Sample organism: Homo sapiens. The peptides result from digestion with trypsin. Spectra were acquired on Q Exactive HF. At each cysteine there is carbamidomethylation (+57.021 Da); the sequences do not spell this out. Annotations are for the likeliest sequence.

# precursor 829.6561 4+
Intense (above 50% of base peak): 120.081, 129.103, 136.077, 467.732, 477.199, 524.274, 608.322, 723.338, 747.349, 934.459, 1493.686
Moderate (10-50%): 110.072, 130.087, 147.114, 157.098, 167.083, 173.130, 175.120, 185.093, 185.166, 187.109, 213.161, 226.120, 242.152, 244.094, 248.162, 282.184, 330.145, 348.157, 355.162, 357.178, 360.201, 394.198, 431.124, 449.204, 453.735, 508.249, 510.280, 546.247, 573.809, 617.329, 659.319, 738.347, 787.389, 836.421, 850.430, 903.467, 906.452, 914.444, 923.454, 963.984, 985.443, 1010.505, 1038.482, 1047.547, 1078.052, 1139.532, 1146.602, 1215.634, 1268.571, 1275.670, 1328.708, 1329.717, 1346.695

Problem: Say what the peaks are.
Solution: b8++ 467.73, b9++ 524.27, int PSYE 477.20, b11-H2O++ 608.32, y13 1493.69, b8 934.46, immonium F 120.08, immonium Y 136.08, y1-H2O 129.10, y6 723.34, y13++ 747.35, b7++ 394.20, b7 787.39, int PQ 226.12, b11-H2O 1215.63, y10 1139.53, int PS 185.09, y8 923.45, b9 1047.55, b10++ 573.81, y1 147.11, immonium H 110.07, int EPQ 355.16, y17++ 985.44, y2 248.16, y9 1038.48, y11 1268.57, int PSY 348.16, int VL-CO 185.17, b10 1146.60, int LQ 242.15, int PSY-H2O 330.15, b12-H2O isotope 1329.72, int VS 187.11, y4 508.25, b11++ 617.33, b12-H2O 1328.71, int VL 213.16, b5 546.25, int PS-CO 157.10, y1-NH3 130.09, int PS-H2O 167.08, y7 836.42, y13-H2O++ 738.35

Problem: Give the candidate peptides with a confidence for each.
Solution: GHDHVLQFLVSIPSYEPQETDSLSQMETK - almost certain, 99%

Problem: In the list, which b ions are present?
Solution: b5, b7, b8, b9, b10 and b11.

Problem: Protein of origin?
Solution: Periplakin (PPL, O60437), residues 738 to 766.

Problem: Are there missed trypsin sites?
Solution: None present.